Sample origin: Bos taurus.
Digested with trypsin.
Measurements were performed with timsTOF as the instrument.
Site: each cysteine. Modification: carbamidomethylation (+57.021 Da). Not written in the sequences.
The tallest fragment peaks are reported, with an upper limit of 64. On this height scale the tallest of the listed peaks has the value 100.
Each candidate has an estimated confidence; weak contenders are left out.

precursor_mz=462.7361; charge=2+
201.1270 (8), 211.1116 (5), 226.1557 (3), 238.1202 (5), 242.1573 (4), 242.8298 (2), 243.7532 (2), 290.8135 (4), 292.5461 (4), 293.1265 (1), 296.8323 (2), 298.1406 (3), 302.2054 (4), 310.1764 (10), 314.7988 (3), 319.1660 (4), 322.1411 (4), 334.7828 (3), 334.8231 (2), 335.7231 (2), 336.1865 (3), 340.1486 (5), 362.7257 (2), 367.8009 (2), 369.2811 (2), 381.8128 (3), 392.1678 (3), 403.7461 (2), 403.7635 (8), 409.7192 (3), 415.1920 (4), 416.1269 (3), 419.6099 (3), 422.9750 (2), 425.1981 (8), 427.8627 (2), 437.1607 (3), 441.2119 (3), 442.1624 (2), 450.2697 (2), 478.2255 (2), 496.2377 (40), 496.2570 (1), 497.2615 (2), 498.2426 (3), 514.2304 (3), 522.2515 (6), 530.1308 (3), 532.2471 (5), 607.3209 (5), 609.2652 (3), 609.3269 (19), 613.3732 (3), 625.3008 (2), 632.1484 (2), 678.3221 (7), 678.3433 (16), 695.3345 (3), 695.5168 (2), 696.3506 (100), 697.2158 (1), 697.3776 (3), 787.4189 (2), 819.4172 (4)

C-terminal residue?
That is lysine (K).

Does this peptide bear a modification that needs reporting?
No modification to report.

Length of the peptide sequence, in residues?
8 residues.

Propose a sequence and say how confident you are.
{"DISLADYK": "99%"}

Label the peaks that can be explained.
201.1270 a2, 211.1116 b2-H2O, 298.1406 b3-H2O, 310.1764 y2, 425.1981 y3, 478.2255 y4-H2O, 496.2377 y4, 609.3269 y5, 678.3433 y6-H2O, 696.3506 y6

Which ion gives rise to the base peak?
m/z 696.3506, ion y6, the last 6 residues (SLADYK), charge 1+.

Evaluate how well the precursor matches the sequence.
The calculated m/z comes out at 462.7373, for an error of -2.6 ppm.